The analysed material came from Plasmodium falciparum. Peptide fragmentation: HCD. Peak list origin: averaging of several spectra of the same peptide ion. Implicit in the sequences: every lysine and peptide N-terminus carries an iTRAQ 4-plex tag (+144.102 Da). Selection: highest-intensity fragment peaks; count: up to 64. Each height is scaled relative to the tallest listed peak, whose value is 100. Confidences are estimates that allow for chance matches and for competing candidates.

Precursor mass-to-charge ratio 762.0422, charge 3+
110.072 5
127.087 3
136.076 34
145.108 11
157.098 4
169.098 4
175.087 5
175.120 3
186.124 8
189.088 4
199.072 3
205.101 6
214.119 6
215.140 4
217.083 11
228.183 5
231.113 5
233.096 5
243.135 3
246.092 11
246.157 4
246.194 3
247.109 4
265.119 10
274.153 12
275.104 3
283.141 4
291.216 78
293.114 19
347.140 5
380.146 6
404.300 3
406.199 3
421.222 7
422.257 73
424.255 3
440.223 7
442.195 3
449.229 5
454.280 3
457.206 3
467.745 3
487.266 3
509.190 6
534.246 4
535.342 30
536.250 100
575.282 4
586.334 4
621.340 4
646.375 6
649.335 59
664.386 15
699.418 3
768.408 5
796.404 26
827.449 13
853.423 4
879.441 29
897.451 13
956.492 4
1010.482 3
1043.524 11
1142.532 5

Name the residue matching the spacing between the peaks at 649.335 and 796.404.
The peaks are 147.069 apart, matching phenylalanine (F) with residue mass 147.068.

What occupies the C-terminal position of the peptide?
Lysine, symbol K.

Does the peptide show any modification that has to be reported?
Modifications to report: none.

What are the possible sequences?
1. EFDIFTMNVSEYEIMK 99%

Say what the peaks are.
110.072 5 ?
127.087 3 ?
136.076 34 immonium Y
145.108 11 intact tag
157.098 4 ?
169.098 4 ?
175.087 5 ?
175.120 3 ?
186.124 8 int. NV-CO
189.088 4 int. SE-CO
199.072 3 int. SE-H2O
205.101 6 int. TM-CO
214.119 6 int. NV
215.140 4 int. EI-CO
217.083 11 int. SE
228.183 5 ?
231.113 5 ?
233.096 5 int. TM
243.135 3 int. EI
246.092 11 int. MN
246.157 4 a1
246.194 3 ?
247.109 4 ?
265.119 10 int. EY-CO
274.153 12 b1
275.104 3 int. EY-H2O
283.141 4 ?
291.216 78 y1
293.114 19 int. EY
347.140 5 int. TMN
380.146 6 int. SEY
404.300 3 ?
406.199 3 int. YEI
421.222 7 b2
422.257 73 y2
424.255 3 ?
440.223 7 ?
442.195 3 ?
449.229 5 ?
454.280 3 ?
457.206 3 ?
467.745 3 ?
487.266 3 ?
509.190 6 int. SEYE
534.246 4 ?
535.342 30 y3
536.250 100 b3
575.282 4 ?
586.334 4 ?
621.340 4 a4
646.375 6 y4-H2O
649.335 59 b4
664.386 15 y4
699.418 3 ?
768.408 5 a5
796.404 26 b5
827.449 13 y5
853.423 4 ?
879.441 29 b6-H2O
897.451 13 b6
956.492 4 y6
1010.482 3 b7-H2O
1043.524 11 y7
1142.532 5 b8

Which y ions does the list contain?
y1, y2, y3, y4, y5, y6 and y7.

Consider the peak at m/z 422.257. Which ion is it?
Ion y2 is the peak at m/z 422.257: the last 2 residues (MK), charge 1+.

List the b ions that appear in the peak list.
b1, b2, b3, b4, b5, b6 and b8.